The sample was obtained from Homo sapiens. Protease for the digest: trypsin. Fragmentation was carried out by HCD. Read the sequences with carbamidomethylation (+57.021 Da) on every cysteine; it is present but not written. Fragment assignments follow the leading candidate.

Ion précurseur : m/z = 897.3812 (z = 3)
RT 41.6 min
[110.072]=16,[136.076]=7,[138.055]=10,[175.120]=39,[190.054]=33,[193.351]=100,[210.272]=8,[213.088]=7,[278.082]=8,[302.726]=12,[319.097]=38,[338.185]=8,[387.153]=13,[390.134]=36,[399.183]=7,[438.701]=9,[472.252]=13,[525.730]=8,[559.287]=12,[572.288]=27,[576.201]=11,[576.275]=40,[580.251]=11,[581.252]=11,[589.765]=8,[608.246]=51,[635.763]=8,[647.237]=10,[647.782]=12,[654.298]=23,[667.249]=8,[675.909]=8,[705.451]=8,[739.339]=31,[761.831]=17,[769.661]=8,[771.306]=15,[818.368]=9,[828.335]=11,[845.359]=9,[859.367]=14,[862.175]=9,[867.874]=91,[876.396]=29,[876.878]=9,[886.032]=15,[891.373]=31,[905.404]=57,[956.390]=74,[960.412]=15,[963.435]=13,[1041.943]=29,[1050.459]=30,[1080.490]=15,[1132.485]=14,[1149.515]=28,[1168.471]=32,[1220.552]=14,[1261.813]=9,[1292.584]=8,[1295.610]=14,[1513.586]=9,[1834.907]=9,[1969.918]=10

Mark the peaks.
[(175.120, "y1 +R"), (576.275, "y5"), (739.339, "y6 +Y"), (876.396, "y7 +H"), (438.701, "y7(2+)"), (963.435, "y8 +S"), (1050.459, "y9 +S"), (525.730, "y9(2+)"), (589.765, "y10(2+) +Q"), (761.831, "y13(2+) +TQD"), (867.874, "y15(2+) +PD"), (960.412, "y17(2+) +GQ"), (1041.943, "y18(2+) +Y"), (608.246, "b6"), (771.306, "b7 +Y"), (828.335, "b8 +G"), (956.390, "b9 +Q"), (1168.471, "b11 +PD"), (859.367, "y7-NH3"), (581.252, "y10-NH3(2+)"), (580.251, "a6"), (891.373, "parent-H2O(3+)"), (213.088, "int(PD)"), (110.072, "Imm-H"), (136.076, "Imm-Y")]

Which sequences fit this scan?
#1 (-17.03)-QGQSSHYGQPDTQDQSSHYGQTDR: 99%

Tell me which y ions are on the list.
y1, y5, y6, y7, y8, y9, y10, y13, y15, y17 and y18.